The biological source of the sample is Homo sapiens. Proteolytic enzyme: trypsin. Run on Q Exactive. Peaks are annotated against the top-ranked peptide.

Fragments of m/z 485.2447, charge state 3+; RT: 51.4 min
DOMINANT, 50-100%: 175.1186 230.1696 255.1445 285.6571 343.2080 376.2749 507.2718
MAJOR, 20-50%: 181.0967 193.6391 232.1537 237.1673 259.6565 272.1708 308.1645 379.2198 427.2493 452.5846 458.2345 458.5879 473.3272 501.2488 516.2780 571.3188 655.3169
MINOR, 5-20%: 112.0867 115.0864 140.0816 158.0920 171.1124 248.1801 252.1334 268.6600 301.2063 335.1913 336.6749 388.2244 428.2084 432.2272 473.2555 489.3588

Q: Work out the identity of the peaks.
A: 175.1186 -> y1; 272.1708 -> y2; 343.2080 -> y3; 458.2345 -> y4; 571.3188 -> y5; 193.6391 -> b1^2; 158.0920 -> y1-NH3; 255.1445 -> y2-NH3; 308.1645 -> b3-H3PO4^2; 336.6749 -> b4-H3PO4^2; 507.2718 -> b7-H3PO4^2; 452.5846 -> precursor-H3PO4^3; 112.0867 -> immonium R-NH3; 230.1696 -> cleaved tag

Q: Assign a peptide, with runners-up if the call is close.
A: [TMT6plex]-RC[Carbamidomethyl]S[Phospho]GLLDAPR
ID confidence: 99%

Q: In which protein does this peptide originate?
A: Microtubule-associated serine/threonine-protein kinase 2 (MAST2, Q6P0Q8), residues 929 to 938.